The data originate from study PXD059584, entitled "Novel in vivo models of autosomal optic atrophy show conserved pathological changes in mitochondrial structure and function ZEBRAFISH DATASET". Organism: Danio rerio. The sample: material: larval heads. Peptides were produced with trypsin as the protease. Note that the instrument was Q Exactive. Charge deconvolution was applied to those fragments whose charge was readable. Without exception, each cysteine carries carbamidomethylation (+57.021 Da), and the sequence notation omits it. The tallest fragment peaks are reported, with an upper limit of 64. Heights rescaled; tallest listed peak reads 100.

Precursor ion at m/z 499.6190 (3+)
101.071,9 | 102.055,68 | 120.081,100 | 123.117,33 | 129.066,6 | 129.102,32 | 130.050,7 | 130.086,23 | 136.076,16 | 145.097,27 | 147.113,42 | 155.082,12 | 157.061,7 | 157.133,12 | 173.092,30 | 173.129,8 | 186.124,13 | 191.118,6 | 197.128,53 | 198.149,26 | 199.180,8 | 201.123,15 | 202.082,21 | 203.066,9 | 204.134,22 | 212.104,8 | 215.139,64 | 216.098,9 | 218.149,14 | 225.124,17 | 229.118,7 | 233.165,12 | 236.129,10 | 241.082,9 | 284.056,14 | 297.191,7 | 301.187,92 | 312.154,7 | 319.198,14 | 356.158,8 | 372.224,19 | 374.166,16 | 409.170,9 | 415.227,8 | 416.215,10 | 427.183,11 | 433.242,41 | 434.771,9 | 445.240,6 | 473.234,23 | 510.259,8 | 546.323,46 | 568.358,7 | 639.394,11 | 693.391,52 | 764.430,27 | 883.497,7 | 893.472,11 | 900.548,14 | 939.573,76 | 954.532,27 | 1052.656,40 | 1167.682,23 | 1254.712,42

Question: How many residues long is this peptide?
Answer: Length: 14 residues.

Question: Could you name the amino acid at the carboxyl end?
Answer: K, lysine.

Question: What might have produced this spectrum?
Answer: ELSDIAQRIVAPGK - 99%

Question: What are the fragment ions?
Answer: {"y3": 301.19, "y9": 939.57, "a1": 102.06, "a2": 215.14, "y1": 147.11, "y12": 1254.71, "y10": 1052.66, "y1-H2O": 129.10, "y1-NH3": 130.09, "y11": 1167.68, "y2": 204.13, "y4": 372.22, "b2-H2O": 225.12, "y2-H2O": 186.12, "b4-H2O": 427.18, "y8²⁺": 434.77, "Q immonium": 101.07, "b3-H2O": 312.15}

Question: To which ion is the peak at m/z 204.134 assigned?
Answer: The peak at m/z 204.134 belongs to y2, i.e. the last 2 residues (GK), charge 1+.

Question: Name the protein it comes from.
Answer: Fructose-bisphosphate aldolase (aldoab, Q6P043), residues 15 to 28 (not unique: other genes encoding it, 1).

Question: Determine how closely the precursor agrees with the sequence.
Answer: The m/z calculates to 499.6192, so the error is -0.4 ppm.